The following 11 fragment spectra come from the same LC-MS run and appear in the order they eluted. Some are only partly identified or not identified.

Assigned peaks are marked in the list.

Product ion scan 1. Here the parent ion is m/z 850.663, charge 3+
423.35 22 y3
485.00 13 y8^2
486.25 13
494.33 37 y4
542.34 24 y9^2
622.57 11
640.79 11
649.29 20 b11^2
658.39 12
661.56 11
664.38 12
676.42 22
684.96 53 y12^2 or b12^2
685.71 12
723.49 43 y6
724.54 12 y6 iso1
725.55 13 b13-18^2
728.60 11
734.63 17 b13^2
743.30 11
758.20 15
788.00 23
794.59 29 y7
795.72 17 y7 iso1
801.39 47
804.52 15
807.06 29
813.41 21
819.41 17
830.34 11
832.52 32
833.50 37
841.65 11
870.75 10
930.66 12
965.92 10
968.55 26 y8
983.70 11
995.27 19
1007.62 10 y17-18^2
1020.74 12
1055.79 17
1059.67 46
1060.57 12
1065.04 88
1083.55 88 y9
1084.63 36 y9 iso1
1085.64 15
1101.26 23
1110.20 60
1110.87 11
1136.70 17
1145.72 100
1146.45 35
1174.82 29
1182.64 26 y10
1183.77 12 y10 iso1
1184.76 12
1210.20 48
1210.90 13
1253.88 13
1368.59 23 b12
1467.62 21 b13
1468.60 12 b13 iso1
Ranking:
1. NADMSEDM(diox)QQDAVDC(pam)ATQAM(ox)EK (confidence 60%)
2. NADM(diox)SEDMQQDAVDC(pam)ATQAM(ox)EK (confidence 25%)
The fragments leave the site open.
Precursor neutral mass: 2548.967 Da

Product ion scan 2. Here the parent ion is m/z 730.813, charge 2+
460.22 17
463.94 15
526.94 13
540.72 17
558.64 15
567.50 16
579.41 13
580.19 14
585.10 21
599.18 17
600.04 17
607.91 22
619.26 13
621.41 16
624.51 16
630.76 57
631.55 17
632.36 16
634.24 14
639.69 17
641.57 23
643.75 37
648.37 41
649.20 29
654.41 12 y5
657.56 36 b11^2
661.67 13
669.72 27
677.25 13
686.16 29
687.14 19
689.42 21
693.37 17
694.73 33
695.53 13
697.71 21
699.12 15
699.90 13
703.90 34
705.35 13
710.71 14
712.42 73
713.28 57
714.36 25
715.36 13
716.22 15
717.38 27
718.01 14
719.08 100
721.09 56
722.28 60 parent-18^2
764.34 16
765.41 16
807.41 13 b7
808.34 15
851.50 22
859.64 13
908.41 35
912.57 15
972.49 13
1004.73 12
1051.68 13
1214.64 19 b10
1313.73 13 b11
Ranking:
1. NKDQGTYEDYVE (confidence 25%)
Precursor neutral mass: 1459.611 Da

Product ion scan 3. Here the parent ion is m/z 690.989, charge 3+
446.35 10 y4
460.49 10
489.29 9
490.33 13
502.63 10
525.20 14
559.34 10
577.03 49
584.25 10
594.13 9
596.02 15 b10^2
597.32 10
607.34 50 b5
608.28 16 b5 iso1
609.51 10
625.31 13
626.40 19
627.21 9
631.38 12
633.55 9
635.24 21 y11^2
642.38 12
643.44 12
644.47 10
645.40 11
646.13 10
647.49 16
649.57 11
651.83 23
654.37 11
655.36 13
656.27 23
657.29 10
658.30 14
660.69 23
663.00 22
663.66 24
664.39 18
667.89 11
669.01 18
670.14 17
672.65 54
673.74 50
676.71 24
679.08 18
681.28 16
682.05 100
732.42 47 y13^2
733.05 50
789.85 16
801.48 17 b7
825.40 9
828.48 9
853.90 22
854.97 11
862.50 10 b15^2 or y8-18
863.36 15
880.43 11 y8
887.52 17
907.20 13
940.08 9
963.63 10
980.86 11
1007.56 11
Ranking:
1. HEPENPPPYEEAM(ox)SVSLK at M+1 (confidence 30%)
Precursor neutral mass: 2069.945 Da (M+1 peak)

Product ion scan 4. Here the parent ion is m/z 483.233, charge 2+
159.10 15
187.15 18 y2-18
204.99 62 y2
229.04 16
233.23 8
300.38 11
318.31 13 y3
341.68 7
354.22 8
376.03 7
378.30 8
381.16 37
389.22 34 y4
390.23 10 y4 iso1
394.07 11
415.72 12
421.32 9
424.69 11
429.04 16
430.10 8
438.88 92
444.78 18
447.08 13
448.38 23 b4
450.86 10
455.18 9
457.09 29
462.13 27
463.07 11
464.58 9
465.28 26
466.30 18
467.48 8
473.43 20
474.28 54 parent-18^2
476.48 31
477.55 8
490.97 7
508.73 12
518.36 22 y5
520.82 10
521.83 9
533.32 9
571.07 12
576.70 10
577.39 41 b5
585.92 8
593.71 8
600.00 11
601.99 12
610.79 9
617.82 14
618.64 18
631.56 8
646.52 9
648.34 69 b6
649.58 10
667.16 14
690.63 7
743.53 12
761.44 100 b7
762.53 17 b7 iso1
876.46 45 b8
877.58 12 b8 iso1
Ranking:
1. TAFQEALDA (confidence 99%)
Monoisotopic mass: 964.4502 Da | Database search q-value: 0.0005 | Precursor neutral mass: 964.451 Da

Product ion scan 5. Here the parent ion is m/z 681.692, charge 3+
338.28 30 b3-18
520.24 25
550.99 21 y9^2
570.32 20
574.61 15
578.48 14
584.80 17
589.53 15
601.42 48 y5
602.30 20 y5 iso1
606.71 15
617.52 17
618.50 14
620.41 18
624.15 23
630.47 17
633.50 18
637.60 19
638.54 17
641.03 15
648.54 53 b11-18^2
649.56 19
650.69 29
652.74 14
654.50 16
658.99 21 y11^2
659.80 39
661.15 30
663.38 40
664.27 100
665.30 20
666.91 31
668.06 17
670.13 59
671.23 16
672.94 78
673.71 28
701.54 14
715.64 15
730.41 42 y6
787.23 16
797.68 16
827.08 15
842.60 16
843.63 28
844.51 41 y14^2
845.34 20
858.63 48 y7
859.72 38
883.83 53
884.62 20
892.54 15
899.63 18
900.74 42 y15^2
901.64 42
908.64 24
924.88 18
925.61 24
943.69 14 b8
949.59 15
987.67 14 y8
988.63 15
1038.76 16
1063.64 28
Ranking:
1. ELIEKNSQ(deam)LEQENNLLK (confidence 40%)
2. ELIEKN(deam)SQLEQENNLLK (confidence 40%)
3. ELIEKNSQLEQ(deam)ENNLLK (confidence 10%)
The fragments leave the site open.
Precursor neutral mass: 2042.054 Da

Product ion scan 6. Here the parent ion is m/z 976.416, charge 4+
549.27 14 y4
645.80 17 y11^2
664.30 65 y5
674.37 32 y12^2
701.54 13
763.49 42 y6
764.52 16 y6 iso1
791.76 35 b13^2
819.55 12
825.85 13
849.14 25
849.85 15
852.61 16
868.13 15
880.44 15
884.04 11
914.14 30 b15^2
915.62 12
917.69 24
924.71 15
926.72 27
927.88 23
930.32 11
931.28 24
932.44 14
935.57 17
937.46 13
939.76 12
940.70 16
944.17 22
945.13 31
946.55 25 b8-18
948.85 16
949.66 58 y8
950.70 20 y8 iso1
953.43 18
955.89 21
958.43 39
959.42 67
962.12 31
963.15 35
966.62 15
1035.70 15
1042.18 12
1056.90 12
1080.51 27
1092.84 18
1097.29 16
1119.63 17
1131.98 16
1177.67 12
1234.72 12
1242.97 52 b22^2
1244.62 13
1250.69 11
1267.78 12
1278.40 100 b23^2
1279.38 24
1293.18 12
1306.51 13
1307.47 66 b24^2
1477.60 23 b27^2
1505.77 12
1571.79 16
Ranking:
1. KVDVDEYDEN(deam)KFVDEEDGGDGQAGPDEGEVDSC(pam)LR (confidence 60%)
Precursor neutral mass: 3901.635 Da

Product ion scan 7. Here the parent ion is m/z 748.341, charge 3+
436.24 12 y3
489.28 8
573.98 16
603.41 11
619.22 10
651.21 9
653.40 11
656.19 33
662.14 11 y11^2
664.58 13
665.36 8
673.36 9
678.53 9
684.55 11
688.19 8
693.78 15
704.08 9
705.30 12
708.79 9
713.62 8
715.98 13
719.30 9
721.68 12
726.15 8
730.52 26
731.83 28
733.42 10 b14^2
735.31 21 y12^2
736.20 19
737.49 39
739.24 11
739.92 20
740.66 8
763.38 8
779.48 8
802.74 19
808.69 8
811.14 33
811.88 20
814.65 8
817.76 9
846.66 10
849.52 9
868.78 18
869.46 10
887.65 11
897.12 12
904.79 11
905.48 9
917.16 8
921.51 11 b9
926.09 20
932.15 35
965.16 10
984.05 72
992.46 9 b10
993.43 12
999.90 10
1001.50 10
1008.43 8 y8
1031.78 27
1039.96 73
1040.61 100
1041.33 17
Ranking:
1. AM(diox)LSGPGQFAENETNEVNFR (confidence 35%)
Precursor neutral mass: 2242.001 Da

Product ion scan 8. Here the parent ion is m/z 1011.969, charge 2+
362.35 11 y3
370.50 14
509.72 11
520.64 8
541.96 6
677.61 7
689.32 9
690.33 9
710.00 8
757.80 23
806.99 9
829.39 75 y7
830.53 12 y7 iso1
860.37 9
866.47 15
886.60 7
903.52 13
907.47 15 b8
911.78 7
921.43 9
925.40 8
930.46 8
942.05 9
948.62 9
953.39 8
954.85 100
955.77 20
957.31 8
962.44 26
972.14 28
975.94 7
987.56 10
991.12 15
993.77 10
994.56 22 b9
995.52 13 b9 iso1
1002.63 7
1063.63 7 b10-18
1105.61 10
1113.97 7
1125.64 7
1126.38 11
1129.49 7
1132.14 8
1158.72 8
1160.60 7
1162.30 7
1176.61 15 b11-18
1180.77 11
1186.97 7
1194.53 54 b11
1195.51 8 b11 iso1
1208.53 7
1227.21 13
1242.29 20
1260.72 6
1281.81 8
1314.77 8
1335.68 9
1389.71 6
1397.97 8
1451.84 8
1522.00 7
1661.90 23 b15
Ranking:
1. LEDGTEFDSSLPQNQPFV (confidence 90%)
Monoisotopic mass: 2021.9218 Da | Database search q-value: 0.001 | Precursor neutral mass: 2021.923 Da

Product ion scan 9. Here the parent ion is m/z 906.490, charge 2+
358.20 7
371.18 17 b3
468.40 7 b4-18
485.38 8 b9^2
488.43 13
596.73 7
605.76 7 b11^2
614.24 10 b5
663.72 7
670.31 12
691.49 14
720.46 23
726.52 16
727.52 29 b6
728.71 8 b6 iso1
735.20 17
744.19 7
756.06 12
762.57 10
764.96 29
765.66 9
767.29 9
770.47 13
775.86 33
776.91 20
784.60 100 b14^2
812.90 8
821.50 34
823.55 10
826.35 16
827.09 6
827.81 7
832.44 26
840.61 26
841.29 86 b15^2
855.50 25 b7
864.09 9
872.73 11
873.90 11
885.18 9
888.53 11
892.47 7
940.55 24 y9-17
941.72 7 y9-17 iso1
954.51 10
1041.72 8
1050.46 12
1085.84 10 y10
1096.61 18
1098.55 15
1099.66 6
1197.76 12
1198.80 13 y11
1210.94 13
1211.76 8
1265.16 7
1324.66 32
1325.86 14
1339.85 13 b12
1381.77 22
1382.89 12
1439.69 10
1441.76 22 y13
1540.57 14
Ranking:
1. KLEDQLQGGQLEEVIL (confidence 99%)
Monoisotopic mass: 1810.9676 Da | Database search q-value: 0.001 | Precursor neutral mass: 1810.965 Da

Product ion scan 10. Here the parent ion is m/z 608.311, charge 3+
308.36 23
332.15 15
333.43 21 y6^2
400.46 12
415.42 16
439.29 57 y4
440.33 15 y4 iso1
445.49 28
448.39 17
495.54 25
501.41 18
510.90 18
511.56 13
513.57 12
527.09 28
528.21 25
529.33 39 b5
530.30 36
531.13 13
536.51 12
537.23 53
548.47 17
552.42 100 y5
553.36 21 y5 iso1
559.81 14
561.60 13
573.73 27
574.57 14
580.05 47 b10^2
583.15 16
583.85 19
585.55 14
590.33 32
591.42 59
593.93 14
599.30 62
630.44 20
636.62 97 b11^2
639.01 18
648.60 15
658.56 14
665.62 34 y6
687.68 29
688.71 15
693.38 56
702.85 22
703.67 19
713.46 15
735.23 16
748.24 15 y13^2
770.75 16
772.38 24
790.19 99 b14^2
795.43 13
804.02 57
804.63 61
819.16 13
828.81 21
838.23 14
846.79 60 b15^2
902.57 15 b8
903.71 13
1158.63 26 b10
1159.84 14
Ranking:
1. ISQAEEEDQQLLGHLL (confidence 99%)
Monoisotopic mass: 1821.9109 Da | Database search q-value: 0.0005 | Precursor neutral mass: 1821.911 Da

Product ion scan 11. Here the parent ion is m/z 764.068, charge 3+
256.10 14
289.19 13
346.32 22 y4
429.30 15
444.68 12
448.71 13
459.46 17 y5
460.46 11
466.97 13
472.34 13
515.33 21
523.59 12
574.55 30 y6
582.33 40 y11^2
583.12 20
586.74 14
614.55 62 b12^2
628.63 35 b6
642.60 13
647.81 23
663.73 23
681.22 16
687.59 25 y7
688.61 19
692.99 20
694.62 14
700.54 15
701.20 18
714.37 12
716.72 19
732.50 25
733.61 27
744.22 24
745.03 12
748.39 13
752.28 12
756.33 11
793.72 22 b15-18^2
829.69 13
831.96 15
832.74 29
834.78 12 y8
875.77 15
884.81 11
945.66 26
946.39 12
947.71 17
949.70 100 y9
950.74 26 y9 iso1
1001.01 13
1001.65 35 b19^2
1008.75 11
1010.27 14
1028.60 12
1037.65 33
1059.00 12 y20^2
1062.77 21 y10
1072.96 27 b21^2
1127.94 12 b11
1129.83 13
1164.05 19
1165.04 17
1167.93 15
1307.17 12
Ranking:
1. SSVQLLAEEAVTLDM(ox)LDLGAAK (confidence 99%)
Monoisotopic mass: 2289.1774 Da | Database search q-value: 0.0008 | Precursor neutral mass: 2289.182 Da

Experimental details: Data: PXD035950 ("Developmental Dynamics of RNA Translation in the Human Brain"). The sample was sourced from Homo sapiens. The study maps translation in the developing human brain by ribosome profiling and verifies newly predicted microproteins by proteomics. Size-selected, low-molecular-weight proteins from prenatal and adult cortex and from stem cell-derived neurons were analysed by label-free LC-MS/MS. The sample: material: neurons. Digested with trypsin. Fragmentation was carried out by CID, with LTQ Orbitrap Velos as the instrument. Fragments were measured at unit resolution, so match them within 0.5 m/z.